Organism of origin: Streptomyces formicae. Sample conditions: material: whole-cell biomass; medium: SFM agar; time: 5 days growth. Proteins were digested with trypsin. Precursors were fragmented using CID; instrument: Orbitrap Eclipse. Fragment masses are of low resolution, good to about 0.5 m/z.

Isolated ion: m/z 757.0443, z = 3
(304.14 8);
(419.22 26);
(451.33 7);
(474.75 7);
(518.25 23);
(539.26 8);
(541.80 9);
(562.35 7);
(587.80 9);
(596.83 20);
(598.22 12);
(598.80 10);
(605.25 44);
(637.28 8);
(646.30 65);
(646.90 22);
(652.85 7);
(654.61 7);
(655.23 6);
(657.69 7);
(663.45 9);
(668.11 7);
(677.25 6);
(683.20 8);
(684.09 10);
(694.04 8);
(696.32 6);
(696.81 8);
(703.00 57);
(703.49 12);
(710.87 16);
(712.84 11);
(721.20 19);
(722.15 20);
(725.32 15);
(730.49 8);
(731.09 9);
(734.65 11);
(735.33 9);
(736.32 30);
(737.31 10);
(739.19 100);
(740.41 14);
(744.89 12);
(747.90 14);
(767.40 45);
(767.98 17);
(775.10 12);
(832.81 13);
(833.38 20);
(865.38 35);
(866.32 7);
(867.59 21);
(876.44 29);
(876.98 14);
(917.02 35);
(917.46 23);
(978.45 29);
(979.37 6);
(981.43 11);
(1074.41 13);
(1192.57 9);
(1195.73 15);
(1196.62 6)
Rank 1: (tmtpro)-GTVTLDGEDVLEMSVDER
Confidence in the match: high, 99%
Mods: a TMTpro tag on the N-terminus | Molecular formula: C88[13C]7H158N22[15N]2O37S | Monoisotopic mass: 2268.1116 Da | Intensity explained: 52% | Backbone bonds with an ion: 11 of 17 | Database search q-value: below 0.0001 | Order not fixed by the main ion series: G1-V3, L5-G7, E8-D9, E17-R18
Fragment assignments:
304.14	y2
419.22	y3
474.75	b7^2
518.25	y4
539.26	y9^2
562.35	b3
587.80	b9-18^2 or y10-18^2
596.83	y10^2 or b9^2
605.25	y5
637.28	b10-18^2
646.30	b10^2
663.45	b4
694.04	b11-18^2
703.00	b11^2
736.32	y6
737.31	y6 M+1
767.40	b12^2
833.38	b13^2
865.38	y7
866.32	y7 M+1
867.59	b14-18^2
876.44	b14^2
917.02	b15-18^2
978.45	y8
979.37	y8 M+1
1192.57	y10 or b9